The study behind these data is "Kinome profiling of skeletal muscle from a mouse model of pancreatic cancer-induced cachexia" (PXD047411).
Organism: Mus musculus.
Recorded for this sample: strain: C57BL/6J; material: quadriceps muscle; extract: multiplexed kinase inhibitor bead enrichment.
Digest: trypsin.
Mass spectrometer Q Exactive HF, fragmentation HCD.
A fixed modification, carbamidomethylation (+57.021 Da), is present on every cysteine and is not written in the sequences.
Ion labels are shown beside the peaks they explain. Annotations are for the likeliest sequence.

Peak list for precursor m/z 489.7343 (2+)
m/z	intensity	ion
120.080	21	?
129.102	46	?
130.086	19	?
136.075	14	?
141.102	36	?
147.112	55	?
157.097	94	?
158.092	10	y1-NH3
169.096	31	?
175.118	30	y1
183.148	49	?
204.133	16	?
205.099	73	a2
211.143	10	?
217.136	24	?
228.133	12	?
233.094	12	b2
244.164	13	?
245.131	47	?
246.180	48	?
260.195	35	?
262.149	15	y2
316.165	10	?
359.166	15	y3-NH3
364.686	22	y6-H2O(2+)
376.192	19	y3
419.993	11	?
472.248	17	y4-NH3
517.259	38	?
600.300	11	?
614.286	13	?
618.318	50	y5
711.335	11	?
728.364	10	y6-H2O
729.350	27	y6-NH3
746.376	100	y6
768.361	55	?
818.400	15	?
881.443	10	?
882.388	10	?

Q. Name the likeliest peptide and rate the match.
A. TMQELNSR [99%]

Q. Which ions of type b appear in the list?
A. b2.

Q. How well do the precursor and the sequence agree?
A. The theoretical value, m/z 489.7373, yields a relative error of -6.1 ppm.